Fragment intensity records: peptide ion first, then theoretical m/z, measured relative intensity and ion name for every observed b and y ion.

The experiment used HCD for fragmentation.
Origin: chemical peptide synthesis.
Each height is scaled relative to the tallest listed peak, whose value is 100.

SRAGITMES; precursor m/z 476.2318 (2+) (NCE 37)
106.05 64 y1
235.09 5 y2
244.14 8 b2
293.67 5 b6++
315.18 2 b3
359.19 3 b7++
372.20 13 b4
485.28 32 b5
586.33 100 b6
717.37 66 b7
846.41 20 b8

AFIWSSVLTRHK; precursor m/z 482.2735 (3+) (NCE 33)
147.11 21 y1
219.11 81 b2
284.17 11 y2
327.71 3 y5++
332.20 7 b3
377.24 5 y6++
420.76 16 y7++
440.27 8 y3
464.27 53 y8++
518.28 3 b4
541.32 32 y4
557.31 100 y9++
613.85 51 y10++
654.40 50 y5
687.39 6 y11++
753.47 20 y6
840.51 34 y7
927.54 80 y8
1113.62 9 y9

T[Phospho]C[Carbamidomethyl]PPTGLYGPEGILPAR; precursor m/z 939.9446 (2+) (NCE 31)
175.12 3 y1
342.05 1 b2
343.21 15 y3
456.29 7 y4
626.40 7 y6
720.90 6 y14++
769.42 100 y15++
849.44 2 y16++
852.49 8 y8
909.52 21 y9
1072.58 19 y10
1185.66 7 y11
1242.68 8 y12
1343.73 3 y13
1440.78 39 y14
1537.84 7 y15

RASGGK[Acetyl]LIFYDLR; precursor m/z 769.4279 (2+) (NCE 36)
175.12 20 y1
288.20 100 y2
300.17 3 b6++
356.71 2 b7++
403.23 1 y3
599.33 4 b6
712.41 8 b7
713.36 2 y5
825.49 7 b8
826.45 3 y6
939.53 2 y7
972.56 5 b9
1135.63 3 b10
1223.68 2 y10
1250.65 59 b11
1310.71 4 y11
1363.74 2 b12
1381.75 4 y12

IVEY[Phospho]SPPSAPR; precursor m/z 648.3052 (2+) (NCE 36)
175.12 5 y1
213.16 31 b2
264.15 3 y5++
272.17 26 y2
312.68 28 y6++
342.20 9 b3
343.21 12 y3
430.24 11 y4
527.29 48 y5
585.23 3 b4
591.76 2 y10++
624.35 100 y6
711.38 49 y7
954.41 39 y8
1083.45 36 y9
1182.52 7 y10

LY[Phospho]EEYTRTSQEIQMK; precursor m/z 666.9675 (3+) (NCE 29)
136.08 5 imm(Y)
147.11 18 y1
278.15 24 y2
357.12 57 b2
406.21 8 y3
486.16 16 b3
519.30 9 y4
611.32 14 y10++
615.21 12 b4
692.85 24 y11++
740.80 21 b11++
757.37 30 y12++
821.89 100 y13++
943.41 78 y14++

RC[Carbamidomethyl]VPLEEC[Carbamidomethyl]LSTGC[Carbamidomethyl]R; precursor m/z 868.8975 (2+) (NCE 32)
175.12 59 y1
317.14 25 b2
392.17 19 y3
416.21 51 b3
493.22 16 y4
580.25 12 y5
626.34 15 b5
661.30 19 y11++
693.33 15 y6
755.39 65 b6
853.37 44 y7
884.43 48 b7
982.41 40 y8
1044.46 20 b8
1111.45 24 y9
1157.54 30 b9
1224.53 14 y10
1244.58 22 b10
1321.59 100 y11
1345.62 19 b11
1420.66 36 y12
1562.68 16 b13
1580.69 45 y13

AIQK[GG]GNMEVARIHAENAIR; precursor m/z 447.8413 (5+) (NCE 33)
175.12 30 y1
185.13 19 b2
288.20 9 y2
313.19 4 b3
359.24 12 y3
405.71 5 y7++
417.24 12 y11+++
438.23 4 b11+++
460.26 7 y12+++
473.28 43 y4
503.94 10 y13+++
540.31 7 y9++
560.96 13 y15+++
575.83 70 y10++
602.33 34 y5
625.36 100 y11++
673.36 38 y6
689.88 83 y12++
755.40 25 y13++
810.42 11 y7
812.42 5 y14++
840.93 21 y15++
923.51 6 y8

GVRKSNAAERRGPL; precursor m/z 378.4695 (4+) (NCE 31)
157.10 3 b2
229.15 7 y2
243.15 6 y6+++
264.67 15 b5++
299.69 30 y5++
313.20 9 b3
321.69 4 b6++
357.21 4 b7++
364.21 15 y6++
399.73 42 y7++
400.23 19 y11+++
409.23 9 b11+++
435.25 100 y8++
441.29 19 b4
452.26 37 y12+++
457.25 3 b9++
485.28 12 y13+++
492.27 52 y9++
528.33 12 b5
535.79 27 y10++
599.84 7 y11++
642.37 3 b6

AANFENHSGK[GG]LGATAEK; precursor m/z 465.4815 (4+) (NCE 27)
143.08 45 b2
147.11 13 y1
224.62 2 y4++
257.12 7 b3
276.16 8 y2
288.65 1 y6++
345.20 4 y7++
347.19 11 y3
404.19 2 b4
404.88 2 y11+++
442.90 2 y12+++
448.24 24 y4
466.26 9 y8++
485.91 3 y13+++
494.77 1 y9++
519.28 21 y5
533.24 2 b5
534.93 30 y14+++
572.95 20 y15+++
576.30 100 y6
596.63 7 y16+++
606.82 13 y11++
663.84 24 y12++
689.38 38 y7
728.36 51 y13++
801.90 38 y14++
858.92 3 y15++
988.54 3 y9
1075.57 4 y10
1212.63 1 y11

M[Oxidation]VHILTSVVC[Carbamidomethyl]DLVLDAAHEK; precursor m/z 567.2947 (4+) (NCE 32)
147.11 7 y1
276.16 7 y2
278.15 3 y5++
305.67 2 b5++
335.66 2 y6++
356.20 5 b6++
384.17 18 b3
392.20 10 y7++
399.71 3 b7++
413.21 21 y3
424.21 5 y11+++
441.74 6 y8++
457.23 8 y12+++
484.25 11 y4
497.25 31 b4
498.78 4 b9++
555.29 32 y5
555.79 11 y10++
610.34 28 b5
635.81 47 y11++
636.31 30 b11++
670.32 63 y6
685.34 36 y12++
711.39 15 b6
734.88 6 y13++
778.39 6 y14++
783.40 100 y7
798.42 26 b7
828.92 1 y15++
882.47 46 y8
897.49 16 b8
995.55 17 y9
996.55 15 b9
1110.58 19 y10
1270.61 9 y11
1271.61 7 b11
1369.68 1 y12

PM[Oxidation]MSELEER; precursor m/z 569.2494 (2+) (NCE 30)
175.12 12 y1
245.10 57 b2
304.16 20 y2
376.14 10 b3
433.20 7 y3
463.17 3 b4
520.72 8 y8++
546.29 12 y4
592.21 2 b5
675.33 11 y5
705.29 2 b6
762.36 45 y6
834.34 2 b7
893.40 100 y7
1040.44 25 y8

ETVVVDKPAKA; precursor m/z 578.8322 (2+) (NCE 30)
218.15 18 y2
231.10 41 b2
330.17 38 b3
364.72 13 y7++
386.24 39 y4
414.25 21 y8++
429.23 19 b4
463.79 32 y9++
514.33 33 y5
629.36 54 y6
728.43 100 y7
827.50 86 y8
926.57 30 y9

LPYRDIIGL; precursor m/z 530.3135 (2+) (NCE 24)
132.10 3 y1
189.12 16 y2
211.14 2 b2
302.21 3 y3
379.71 4 b6++
436.26 8 b7++
464.77 5 b8++
473.77 22 y8++
530.32 100 y5
758.42 11 b6
849.48 6 y7
871.50 20 b7
928.53 5 b8
946.54 7 y8